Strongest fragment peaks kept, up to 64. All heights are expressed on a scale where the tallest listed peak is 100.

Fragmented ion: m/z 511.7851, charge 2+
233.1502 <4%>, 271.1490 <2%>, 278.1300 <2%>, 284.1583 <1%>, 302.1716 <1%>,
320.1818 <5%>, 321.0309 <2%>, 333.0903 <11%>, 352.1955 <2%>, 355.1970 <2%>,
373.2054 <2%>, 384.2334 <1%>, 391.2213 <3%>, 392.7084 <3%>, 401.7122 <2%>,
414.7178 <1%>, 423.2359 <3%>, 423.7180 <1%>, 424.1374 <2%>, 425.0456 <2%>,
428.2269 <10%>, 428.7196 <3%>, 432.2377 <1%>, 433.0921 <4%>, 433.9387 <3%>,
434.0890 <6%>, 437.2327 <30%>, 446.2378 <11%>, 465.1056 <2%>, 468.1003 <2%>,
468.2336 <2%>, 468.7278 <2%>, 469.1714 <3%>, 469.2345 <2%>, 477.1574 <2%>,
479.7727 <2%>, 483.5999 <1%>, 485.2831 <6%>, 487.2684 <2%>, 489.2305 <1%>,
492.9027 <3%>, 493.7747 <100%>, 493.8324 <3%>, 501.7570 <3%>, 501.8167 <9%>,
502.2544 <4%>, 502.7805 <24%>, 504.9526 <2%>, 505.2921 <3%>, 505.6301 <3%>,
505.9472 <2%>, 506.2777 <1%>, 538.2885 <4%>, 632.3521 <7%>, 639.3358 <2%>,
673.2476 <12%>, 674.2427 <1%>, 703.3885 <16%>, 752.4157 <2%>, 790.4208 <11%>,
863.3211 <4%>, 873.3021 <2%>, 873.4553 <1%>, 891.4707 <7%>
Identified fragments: 437.2327 [b8-18^2+] | 502.7805 [parent-18^2+] | 703.3885 [b6] | 790.4208 [b7] | 446.2378 [b8^2+] | 632.3521 [b5] | 891.4707 [b8] | 485.2831 [b4] | 320.1818 [y3] | 538.2885 [y5] | 233.1502 [y2] | 391.2213 [y4] | 752.4157 [y7] | 271.1490 [b2] | 639.3358 [y6] | 373.2054 [y4-18] | 352.1955 [b6^2+] | 873.4553 [b8-18] | 384.2334 [b3] | 302.1716 [y3-18]
Top candidate: NRLTFASTL [0.99]
Modified residues: none
Precursor mass error: +0.0 ppm
Cleavages seen: 7 of 8
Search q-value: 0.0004
Protein match: DNA-directed RNA polymerase II subunit RPB2 (POLR2B, P30876)
Location: 471-479
Protein's organism: Homo sapiens
Measured neutral mass: 1021.556 Da

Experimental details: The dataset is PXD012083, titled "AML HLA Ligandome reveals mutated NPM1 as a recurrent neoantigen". The sample under study is from Homo sapiens. The sample: material: peripheral blood mononuclear cells; clinical group: acute myeloid leukemia; extract: HLA-bound peptides (immunoprecipitation). Protease: none. The fragmentation method was CID.